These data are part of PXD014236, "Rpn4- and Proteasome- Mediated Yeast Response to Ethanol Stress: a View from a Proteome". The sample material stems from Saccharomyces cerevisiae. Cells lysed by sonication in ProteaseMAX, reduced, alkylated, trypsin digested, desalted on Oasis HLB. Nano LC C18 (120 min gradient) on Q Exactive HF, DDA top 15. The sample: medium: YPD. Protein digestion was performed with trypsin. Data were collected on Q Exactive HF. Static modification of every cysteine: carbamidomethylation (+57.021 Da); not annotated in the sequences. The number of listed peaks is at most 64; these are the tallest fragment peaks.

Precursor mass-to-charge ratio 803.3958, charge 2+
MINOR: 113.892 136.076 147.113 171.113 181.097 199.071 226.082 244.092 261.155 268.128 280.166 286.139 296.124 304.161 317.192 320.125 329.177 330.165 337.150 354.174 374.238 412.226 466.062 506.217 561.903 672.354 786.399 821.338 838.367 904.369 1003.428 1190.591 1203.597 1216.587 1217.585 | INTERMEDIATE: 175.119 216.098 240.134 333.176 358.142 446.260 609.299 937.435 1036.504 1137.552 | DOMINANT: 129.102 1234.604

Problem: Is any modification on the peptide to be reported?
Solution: No, there is none to report.

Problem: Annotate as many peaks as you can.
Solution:
175.119,y1
317.192,y3
609.299,y5
838.367,y7
937.435,y8
1036.504,y9
1137.552,y10
1234.604,y11
244.092,b2
821.338,y7-NH3
1216.587,y11-H2O
1217.585,y11-NH3
226.082,b2-H2O
354.174,b3-H2O
216.098,a2
136.076,immonium Y

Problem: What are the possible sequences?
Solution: NEKPTVVNDYEAAR - confident, 99%

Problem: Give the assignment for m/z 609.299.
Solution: The m/z 609.299 peak is y5, meaning the last 5 residues (YEAAR), charge 1+.